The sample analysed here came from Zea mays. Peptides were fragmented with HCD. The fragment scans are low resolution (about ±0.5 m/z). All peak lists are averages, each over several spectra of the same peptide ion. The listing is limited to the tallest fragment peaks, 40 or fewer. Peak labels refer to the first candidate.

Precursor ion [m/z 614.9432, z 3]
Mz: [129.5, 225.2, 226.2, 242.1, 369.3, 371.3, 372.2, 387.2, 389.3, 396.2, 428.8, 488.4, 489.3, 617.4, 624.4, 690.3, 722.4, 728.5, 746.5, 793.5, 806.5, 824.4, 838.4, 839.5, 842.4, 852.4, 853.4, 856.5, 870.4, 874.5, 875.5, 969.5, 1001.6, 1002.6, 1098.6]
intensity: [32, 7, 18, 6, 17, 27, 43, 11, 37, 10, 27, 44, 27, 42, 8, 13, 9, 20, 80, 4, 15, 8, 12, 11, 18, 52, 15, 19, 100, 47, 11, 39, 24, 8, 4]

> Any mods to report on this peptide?
No reportable modification.

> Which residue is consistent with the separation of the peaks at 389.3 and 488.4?
The gap amounts to 99.1; the matching residue is valine (V) at residue mass 99.1.

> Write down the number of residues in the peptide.
15 residues in total.

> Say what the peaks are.
389.3 (y3 +QNK) | 488.4 (y4 +V) | 617.4 (y5 +E) | 746.5 (y6 +E) | 874.5 (y7 +Q) | 870.4 (b7) | 969.5 (b8 +V) | 371.3 (y3-H2O) | 372.2 (y3-NH3) | 856.5 (y7-H2O) | 428.8 (y7-H2O^2) | 722.4 (b6-NH3) | 852.4 (b7-H2O) | 624.4 (a5) | 842.4 (a7) | 853.4 (b7-H2O iso1) | 875.5 (y7 iso1)

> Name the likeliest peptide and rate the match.
YGHMYSMVQEEVQNK
P(correct): 99%

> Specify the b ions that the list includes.
b7 and b8.

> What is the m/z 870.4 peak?
The peak at m/z 870.4 belongs to b7, i.e. the first 7 residues (YGHMYSM), charge 1+.

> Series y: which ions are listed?
y3, y4, y5, y6 and y7.